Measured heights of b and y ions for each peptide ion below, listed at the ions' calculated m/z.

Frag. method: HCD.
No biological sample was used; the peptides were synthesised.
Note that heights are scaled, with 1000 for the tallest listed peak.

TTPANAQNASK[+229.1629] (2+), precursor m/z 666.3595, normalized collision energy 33
565.312,1000 "y9++"
648.388,630 "y4+"
463.308,570 "y2+"
534.345,440 "y3+"
776.446,430 "y5+"
847.484,350 "y6+"
961.526,260 "y7+"
1129.616,190 "y9+"
376.276,180 "y1+"
1032.564,110 "y8+"
203.103,40 "b2+"

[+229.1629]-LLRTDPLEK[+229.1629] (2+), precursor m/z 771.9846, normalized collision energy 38
828.514,1000 "b5+"
715.455,770 "y4+"
376.276,260 "y1+"
343.254,100 "b1+"
505.318,80 "y2+"
1167.693,70 "b8+"
414.761,60 "b5++"
612.439,60 "b3+"
931.530,60 "y6+"
456.338,50 "b2+"
830.482,30 "y5+"
544.319,20 "y7++"
600.861,20 "y8++"
618.402,20 "y3+"
713.487,20 "b4+"
584.350,10 "b8++"
1087.631,10 "y7+"
1200.715,10 "y8+"

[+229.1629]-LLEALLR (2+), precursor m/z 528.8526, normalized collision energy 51
585.381,1000 "b3+"
175.119,830 "y1+"
343.254,540 "b1+"
456.338,430 "b2+"
656.418,320 "b4+"
472.324,180 "y4+"
288.203,90 "y2+"
714.451,50 "y6+"
401.287,40 "y3+"
601.367,40 "y5+"
769.502,20 "b5+"

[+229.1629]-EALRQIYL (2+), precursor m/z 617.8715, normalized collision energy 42
350.221,1000 "b4++"
430.250,822 "b2+"
543.334,745 "b3+"
359.213,500 "b1+"
414.250,489 "b5++"
876.530,378 "y7+"
295.165,355 "y2+"
699.435,322 "b4+"
470.793,178 "b6++"
552.324,167 "b7++"
132.102,100 "y1+"
692.409,100 "y5+"
805.493,78 "y6+"

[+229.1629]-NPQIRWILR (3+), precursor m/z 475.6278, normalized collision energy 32
569.324,1000 "b3+"
175.119,920 "y1+"
344.213,620 "b1+"
625.882,540 "b8++"
587.366,520 "y4+"
419.758,350 "b5++"
541.335,340 "y8++"
512.798,290 "b6++"
401.287,140 "y3+"
288.203,130 "y2+"
682.409,90 "b4+"
294.187,40 "y4++"
372.237,40 "y5++"
428.779,30 "y6++"
441.266,30 "b2+"

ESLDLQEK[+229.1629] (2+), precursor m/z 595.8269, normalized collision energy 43
376.276,1000 "y1+"
505.318,930 "y2+"
633.377,550 "y3+"
746.461,240 "y4+"
217.082,200 "b2+"
861.488,160 "y5+"
445.193,60 "b4+"
330.166,20 "b3+"